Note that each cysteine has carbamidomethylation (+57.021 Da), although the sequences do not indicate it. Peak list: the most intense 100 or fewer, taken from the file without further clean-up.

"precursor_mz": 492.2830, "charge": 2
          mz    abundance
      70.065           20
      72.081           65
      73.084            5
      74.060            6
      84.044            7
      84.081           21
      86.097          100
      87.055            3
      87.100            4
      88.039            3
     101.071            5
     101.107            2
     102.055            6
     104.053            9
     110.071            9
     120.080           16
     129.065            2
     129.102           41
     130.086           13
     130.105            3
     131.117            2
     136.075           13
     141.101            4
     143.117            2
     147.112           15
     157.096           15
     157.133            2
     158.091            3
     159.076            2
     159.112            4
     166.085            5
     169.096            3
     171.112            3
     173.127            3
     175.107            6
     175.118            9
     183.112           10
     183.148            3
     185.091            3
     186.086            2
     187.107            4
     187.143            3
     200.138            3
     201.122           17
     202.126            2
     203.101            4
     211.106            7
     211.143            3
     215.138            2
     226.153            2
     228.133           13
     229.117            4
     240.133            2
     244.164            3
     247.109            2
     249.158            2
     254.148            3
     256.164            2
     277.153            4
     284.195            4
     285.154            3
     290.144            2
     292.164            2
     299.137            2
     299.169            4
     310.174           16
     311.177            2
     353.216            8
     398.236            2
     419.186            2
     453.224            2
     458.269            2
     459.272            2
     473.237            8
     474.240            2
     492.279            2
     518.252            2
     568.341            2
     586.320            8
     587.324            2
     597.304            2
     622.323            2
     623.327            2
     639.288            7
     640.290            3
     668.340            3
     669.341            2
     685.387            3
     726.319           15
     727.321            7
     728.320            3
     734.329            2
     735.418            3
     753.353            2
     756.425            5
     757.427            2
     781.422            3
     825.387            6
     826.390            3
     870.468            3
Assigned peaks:
72.08	V immonium
73.08	V immonium iso1
84.08	K-NH3 immonium
86.10	L/I immonium
87.06	N immonium
87.10	L/I immonium iso1
101.11	K immonium
129.10	y1-H2O
130.09	y1-NH3
130.11	y1-H2O iso1
136.08	Y immonium
143.12	internal AV-CO
147.11	y1
158.09	internal NA-CO
171.11	internal AV
186.09	internal NA
200.14	a2
211.11	b2-NH3
228.13	b2
249.16	internal IY-CO
277.15	internal IY
284.20	internal AVI
285.15	y4-NH3++
292.16	y2-H2O
299.17	b3
310.17	y2
311.18	y2 iso1
398.24	b4
473.24	y3
474.24	y3 iso1
492.28	parent++
586.32	y4
587.32	y4 iso1
685.39	y5
756.43	y6
757.43	y6 iso1
870.47	y7
Top hit: LNAVIYYK
Assignment confidence: 99%
Chemical formula: C48H74N10O12
Calculated monoisotopic mass: 982.5488 Da
Precursor mass error: +2.7 ppm
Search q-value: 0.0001
Protein match: Glutathione S-transferase rho (LOC115578778, A0A671U177)
Neutral mass: 982.551 Da
Order not shown by the fragments: none

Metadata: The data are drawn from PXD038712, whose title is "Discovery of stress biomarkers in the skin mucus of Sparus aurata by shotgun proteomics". Material from Sparus aurata was analysed. Recorded for this sample: material: skin mucus; treatment: hypoxia. The protease used was trypsin. The instrument was Q Exactive.